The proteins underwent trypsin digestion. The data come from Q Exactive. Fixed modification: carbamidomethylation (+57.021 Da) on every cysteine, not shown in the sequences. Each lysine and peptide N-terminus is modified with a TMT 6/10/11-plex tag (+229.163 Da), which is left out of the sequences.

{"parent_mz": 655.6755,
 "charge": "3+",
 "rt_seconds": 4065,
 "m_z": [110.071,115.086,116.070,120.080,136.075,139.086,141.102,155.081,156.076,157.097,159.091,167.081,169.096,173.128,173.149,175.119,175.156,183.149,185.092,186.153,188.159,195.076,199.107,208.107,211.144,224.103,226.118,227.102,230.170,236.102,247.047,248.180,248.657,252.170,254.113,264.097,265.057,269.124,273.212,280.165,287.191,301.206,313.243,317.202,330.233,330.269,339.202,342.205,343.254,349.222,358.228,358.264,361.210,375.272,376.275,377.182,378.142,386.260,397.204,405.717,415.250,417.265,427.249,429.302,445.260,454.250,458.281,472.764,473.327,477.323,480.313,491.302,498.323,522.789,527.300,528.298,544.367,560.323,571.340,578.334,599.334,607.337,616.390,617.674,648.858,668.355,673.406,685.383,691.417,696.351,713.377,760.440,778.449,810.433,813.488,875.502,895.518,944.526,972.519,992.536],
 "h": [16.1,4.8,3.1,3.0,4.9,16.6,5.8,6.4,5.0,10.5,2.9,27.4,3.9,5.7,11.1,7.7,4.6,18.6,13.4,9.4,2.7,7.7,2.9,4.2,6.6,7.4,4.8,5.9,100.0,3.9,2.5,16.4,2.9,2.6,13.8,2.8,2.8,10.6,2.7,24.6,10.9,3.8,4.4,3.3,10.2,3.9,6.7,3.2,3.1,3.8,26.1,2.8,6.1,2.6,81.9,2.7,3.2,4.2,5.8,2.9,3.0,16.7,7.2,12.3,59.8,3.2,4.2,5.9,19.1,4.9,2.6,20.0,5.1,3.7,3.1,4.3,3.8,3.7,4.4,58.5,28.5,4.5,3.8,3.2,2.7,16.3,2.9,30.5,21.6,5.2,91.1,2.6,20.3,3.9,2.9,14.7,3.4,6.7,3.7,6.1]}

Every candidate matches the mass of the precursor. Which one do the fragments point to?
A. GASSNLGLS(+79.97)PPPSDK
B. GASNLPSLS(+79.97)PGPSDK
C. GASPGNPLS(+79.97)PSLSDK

Best fit: C
In terms of matched b and y ions, the counts are 6 for A, 6 for B and 12 for C.

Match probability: 99%
Assignments: {"376.28": "y1", "491.30": "y2", "578.33": "y3", "691.42": "y4", "778.45": "y5", "875.50": "y6", "287.19": "b1", "358.23": "b2", "445.26": "b3", "599.33": "b5", "713.38": "b6", "810.43": "b7", "358.26": "y1-H2O", "560.32": "y3-H2O", "673.41": "y4-H2O", "760.44": "y5-H2O", "944.53": "y7-H3PO4", "472.76": "y7-H3PO4^2+", "427.25": "b3-H2O", "696.35": "b6-NH3", "992.54": "b9-H3PO4", "330.23": "a2", "417.27": "a3", "571.34": "a5", "685.38": "a6", "155.08": "internal-PG", "157.10": "internal-SP-CO", "167.08": "internal-SP-H2O", "183.15": "internal-PL-CO", "185.09": "internal-SP", "211.14": "internal-PL", "247.05": "internal-S(+79.97)P-H2O", "265.06": "internal-S(+79.97)P", "269.12": "internal-PGN", "378.14": "internal-PLS(+79.97)", "230.17": "tag ion"}